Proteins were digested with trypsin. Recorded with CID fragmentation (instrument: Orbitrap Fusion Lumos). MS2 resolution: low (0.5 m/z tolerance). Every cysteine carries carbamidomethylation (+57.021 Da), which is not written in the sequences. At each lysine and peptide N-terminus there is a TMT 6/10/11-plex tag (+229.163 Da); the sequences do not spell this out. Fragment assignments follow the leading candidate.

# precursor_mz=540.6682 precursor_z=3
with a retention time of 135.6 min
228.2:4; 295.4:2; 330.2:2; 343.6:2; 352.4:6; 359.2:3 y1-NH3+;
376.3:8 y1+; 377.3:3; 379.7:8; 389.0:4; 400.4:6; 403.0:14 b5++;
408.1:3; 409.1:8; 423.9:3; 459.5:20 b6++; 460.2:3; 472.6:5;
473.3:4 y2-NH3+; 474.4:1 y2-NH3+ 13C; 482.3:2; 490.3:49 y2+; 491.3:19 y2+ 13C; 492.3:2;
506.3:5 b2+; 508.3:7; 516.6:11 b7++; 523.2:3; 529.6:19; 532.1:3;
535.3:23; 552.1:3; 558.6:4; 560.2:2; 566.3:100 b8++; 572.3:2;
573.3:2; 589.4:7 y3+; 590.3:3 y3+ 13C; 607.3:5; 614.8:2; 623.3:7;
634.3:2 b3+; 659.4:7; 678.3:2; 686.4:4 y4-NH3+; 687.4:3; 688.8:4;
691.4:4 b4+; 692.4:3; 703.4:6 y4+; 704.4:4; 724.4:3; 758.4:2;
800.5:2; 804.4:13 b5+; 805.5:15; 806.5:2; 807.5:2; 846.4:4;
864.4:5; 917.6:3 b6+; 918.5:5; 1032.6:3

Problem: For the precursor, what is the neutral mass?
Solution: 1618.983 Da, which is the difference m/z − 1.00728 multiplied by 3.

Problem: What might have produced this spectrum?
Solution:
1) YIQGILNVNK [firm]

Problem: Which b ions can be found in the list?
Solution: b2, b3, b4, b5, b6, b7 and b8.